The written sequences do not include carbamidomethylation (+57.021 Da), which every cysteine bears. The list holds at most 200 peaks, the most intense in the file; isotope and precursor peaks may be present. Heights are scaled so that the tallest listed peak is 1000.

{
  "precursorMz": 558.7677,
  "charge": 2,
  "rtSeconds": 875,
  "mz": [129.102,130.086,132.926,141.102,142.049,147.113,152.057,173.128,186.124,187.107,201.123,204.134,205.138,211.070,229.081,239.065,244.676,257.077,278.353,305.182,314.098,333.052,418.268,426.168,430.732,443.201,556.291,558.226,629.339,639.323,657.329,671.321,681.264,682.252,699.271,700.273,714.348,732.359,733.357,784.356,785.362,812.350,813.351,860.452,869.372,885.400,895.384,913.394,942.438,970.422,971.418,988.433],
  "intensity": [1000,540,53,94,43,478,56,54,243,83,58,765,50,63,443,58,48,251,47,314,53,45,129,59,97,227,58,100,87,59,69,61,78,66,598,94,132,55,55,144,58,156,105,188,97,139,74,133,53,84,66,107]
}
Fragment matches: y1-H2O 129.102, y1-NH3 130.086, b1 142.049, y1 147.113, y2-H2O 186.124, y2-NH3 187.107, y2 204.134, y2 13C 205.138, a2 229.081, b2-H2O 239.065, b2 257.077, y3 305.182, b3 314.098, y4 418.268, y8^2+ 430.732, internal-DGNR 443.201, b6-H2O 681.264, b6 699.271, b6 13C 700.273, a7 784.356, a7 13C 785.362, b7 812.350, b7 13C 813.351, y8 860.452, a8 885.400, b8-H2O 895.384, b8 913.394, b9 970.422, b9 13C 971.418
First choice: [Delta:H(2)C(2)]-DDGNRDLTGK
Reliability: 0.90
PTMs: an acetaldehyde adduct on the N-terminus; Explained intensity: 81%; Protein match: WSC domain-containing protein (PROFUN_09268, A0A2P6NKU7)

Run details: The peptides result from digestion with trypsin. What were the spectra measured on? Q Exactive HF.